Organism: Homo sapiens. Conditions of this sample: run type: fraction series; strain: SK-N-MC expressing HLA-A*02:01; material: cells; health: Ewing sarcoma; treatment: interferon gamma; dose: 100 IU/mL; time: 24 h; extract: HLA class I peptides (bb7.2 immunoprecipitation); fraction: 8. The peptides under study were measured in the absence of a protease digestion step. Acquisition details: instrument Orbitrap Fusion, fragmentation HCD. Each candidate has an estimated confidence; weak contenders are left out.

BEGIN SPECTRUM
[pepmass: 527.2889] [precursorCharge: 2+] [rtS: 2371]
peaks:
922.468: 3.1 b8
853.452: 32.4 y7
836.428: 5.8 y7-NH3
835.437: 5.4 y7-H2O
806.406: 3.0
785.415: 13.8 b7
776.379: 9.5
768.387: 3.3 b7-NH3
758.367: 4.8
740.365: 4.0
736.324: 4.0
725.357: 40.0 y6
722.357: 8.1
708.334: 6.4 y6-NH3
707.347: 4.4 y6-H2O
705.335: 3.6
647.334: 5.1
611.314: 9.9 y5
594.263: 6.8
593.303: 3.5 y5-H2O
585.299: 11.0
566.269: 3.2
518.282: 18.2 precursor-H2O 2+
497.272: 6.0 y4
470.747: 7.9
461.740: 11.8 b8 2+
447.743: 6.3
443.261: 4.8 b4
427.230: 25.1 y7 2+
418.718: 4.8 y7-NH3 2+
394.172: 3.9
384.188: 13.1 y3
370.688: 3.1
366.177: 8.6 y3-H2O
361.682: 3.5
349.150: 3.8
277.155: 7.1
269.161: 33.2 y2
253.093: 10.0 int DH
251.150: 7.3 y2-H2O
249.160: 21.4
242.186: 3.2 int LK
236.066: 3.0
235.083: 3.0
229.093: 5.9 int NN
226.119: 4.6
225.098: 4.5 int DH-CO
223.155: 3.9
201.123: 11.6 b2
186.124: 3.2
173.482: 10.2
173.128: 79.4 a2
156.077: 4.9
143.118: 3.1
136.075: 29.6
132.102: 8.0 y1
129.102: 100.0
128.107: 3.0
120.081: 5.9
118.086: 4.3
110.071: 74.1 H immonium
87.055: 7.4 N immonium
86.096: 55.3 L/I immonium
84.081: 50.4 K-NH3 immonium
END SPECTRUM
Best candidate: SLKNNLDHL
Estimated confidence: confident, 99%
Could also be: nothing close
Chemical formula: C45H76N14O15; Error: +1.7 ppm; Share of listed intensity explained: 66%; Protein: HEAT repeat-containing protein 1 (HEATR1, Q9H583); Location: 387-395; Organism: Homo sapiens; Neutral mass: 1052.563 Da; Order not shown by the fragments: S1-L2